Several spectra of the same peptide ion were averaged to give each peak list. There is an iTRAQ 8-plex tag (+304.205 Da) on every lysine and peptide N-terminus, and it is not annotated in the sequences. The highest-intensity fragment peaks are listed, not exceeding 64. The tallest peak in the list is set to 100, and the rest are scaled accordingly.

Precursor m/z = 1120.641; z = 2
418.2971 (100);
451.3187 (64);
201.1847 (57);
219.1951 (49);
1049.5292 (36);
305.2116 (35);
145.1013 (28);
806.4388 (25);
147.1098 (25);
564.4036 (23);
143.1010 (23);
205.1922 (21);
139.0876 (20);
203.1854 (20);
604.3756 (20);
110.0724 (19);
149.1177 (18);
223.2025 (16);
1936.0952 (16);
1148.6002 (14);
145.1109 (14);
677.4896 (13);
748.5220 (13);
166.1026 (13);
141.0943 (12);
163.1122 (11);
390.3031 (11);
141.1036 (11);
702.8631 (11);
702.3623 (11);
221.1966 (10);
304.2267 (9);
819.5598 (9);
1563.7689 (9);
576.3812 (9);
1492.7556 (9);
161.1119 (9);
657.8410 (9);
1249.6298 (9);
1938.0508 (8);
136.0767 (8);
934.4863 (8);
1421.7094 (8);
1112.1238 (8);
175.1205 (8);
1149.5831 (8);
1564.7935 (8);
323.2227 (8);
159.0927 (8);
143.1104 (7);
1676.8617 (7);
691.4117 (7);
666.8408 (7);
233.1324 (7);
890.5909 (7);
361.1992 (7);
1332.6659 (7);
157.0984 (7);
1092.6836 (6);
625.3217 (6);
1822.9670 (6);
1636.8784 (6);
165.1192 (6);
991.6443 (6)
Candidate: LWSDQDVTTAAALLK, confident
Modifications: only the fixed ones
Molecular formula: C87[13C]14H166N24[15N]2O30
Theoretical neutral mass: 2239.2674 Da
Species: Escherichia coli
Order not shown by the fragments: none
Identified fragments:
y1	451.3187
y2	564.4036
y3	677.4896
y4	748.5220
y5	819.5598
y6	890.5909
y7	991.6443
y8	1092.6836
y13	1636.8784
y14	1822.9670
b1	418.2971
b2	604.3756
b3	691.4117
b4	806.4388
b5	934.4863
b6	1049.5292
b7	1148.6002
b8	1249.6298
b10	1421.7094
b11	1492.7556
b12	1563.7689
b13	1676.8617
b9-H2O	1332.6659
a1	390.3031
a2	576.3812
p-NH3 2+	1112.1238
imm. W	159.0927
whole tag	305.2116
b12 13C	1564.7935

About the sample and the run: Organism(s): Escherichia coli. MS/MS fragmentation: HCD.